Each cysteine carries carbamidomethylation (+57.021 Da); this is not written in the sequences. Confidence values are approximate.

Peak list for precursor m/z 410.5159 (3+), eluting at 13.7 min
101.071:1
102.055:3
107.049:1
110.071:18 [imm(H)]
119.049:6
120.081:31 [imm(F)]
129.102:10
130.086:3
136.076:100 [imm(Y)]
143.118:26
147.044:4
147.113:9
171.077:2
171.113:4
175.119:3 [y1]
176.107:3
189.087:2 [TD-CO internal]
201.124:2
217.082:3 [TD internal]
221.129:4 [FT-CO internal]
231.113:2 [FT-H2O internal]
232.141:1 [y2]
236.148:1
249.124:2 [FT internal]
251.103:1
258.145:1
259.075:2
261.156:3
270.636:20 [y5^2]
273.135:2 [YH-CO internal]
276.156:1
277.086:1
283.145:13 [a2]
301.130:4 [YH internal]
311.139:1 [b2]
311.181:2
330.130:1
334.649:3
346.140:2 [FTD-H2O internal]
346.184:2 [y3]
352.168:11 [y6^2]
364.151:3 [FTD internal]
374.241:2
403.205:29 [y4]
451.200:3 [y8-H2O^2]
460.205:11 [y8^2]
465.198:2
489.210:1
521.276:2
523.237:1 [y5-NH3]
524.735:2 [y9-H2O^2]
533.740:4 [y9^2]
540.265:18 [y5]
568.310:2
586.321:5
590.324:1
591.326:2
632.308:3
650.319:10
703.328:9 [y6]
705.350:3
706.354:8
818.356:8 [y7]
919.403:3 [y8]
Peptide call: YFTDYHGNGR - 0.99
Elemental formula: C55H72N16O17; Calculated monoisotopic mass: 1228.5261 Da; Precursor error: -0.2 ppm; Intensity explained: 70%; Residues the ladder does not order: none

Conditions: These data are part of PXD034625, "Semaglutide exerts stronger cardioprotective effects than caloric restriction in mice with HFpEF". Sample origin: Mus musculus. The sample: material: blood plasma. The digestion used trypsin. Fragmentation | HCD.